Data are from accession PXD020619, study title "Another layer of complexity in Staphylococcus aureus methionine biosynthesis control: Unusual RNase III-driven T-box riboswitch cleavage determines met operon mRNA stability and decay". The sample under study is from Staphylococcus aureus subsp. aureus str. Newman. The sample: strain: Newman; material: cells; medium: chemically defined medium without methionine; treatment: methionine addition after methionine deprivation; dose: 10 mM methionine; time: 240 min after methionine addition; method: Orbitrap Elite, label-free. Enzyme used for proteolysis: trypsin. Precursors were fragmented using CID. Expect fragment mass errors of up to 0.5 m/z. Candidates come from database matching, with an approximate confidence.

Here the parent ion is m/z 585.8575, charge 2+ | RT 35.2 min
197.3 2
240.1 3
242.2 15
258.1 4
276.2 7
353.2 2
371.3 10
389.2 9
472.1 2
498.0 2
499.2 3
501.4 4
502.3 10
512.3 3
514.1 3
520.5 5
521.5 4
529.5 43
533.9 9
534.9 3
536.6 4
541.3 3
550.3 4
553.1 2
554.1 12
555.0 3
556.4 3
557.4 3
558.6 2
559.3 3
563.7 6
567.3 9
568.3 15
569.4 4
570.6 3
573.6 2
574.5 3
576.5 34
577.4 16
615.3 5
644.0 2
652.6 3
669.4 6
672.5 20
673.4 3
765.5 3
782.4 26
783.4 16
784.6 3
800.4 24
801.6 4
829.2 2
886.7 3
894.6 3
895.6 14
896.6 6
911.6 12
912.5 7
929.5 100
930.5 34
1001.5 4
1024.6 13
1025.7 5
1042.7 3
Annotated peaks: 276.2 -> y2, 389.2 -> y3, 502.3 -> y4, 615.3 -> y5, 672.5 -> y6, 800.4 -> y7, 929.5 -> y8, 529.5 -> y9++, 242.2 -> b2, 371.3 -> b3, 556.4 -> b5, 669.4 -> b6, 782.4 -> b7, 895.6 -> b8, 1024.6 -> b9, 258.1 -> y2-H2O, 911.6 -> y8-H2O, 353.2 -> b3-H2O, 765.5 -> b7-NH3, 576.5 -> prec-H2O++, 673.4 -> y6 M+1, 801.6 -> y7 M+1, 896.6 -> b8 M+1, 930.5 -> y8 M+1, 1025.7 -> b9 M+1
Sequences that fit:
  LKEQGLIIEK	0.99
Formula: C53H95N13O16
Calculated monoisotopic mass: 1169.7020 Da
Mass error: -1.3 ppm
Cleavages seen: 9 of 9
Protein match: Uncharacterized protein (NWMN_2527, A0A0H3KAN0)
Position in protein: 73-82
Observed mass: 1169.700 Da
Order not shown by the fragments: none